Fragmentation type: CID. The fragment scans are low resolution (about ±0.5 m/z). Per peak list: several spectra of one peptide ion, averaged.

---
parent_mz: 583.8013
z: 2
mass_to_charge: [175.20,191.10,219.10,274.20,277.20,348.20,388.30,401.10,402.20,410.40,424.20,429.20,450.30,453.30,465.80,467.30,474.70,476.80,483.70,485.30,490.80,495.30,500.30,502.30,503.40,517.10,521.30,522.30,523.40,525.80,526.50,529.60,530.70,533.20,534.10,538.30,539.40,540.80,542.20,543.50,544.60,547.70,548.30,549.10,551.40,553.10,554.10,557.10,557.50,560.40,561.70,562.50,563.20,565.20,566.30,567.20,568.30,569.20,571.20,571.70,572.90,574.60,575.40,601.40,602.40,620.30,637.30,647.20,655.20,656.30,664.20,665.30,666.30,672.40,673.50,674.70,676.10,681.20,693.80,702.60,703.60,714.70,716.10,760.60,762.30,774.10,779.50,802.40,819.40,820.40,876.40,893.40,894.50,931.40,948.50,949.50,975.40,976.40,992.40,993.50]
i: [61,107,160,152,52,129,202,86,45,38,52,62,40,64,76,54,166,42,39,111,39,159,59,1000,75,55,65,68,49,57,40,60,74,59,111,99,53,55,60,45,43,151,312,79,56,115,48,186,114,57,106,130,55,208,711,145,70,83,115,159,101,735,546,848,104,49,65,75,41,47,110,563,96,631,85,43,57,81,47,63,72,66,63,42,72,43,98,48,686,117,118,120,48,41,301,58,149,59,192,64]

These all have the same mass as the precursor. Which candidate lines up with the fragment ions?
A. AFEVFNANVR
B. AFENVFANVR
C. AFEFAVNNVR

It's C: AFEFAVNNVR. Matching the b and y ions to the spectrum gives 14 for A, 14 for B and 19 for C.

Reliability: 0.99
Annotation: 175.20 [y1], 191.10 [a2], 219.10 [b2], 274.20 [y2], 348.20 [b3], 388.30 [y3], 467.30 [a4], 474.70 [y8 2+], 485.30 [y4-NH3], 495.30 [b4], 502.30 [y4], 503.40 [y4 13C], 538.30 [a5], 548.30 [y9 2+ or b5-H2O], 566.30 [b5], 567.20 [b5 13C], 574.60 [prec-H2O 2+], 601.40 [y5], 602.40 [y5 13C], 665.30 [b6], 666.30 [b6 13C], 672.40 [y6], 673.50 [y6 13C], 762.30 [b7-NH3], 779.50 [b7], 802.40 [y7-NH3], 819.40 [y7], 820.40 [y7 13C], 876.40 [b8-NH3], 893.40 [b8], 894.50 [b8 13C], 948.50 [y8], 949.50 [y8 13C], 975.40 [b9-NH3], 976.40 [b9-NH3 13C], 992.40 [b9], 993.50 [b9 13C]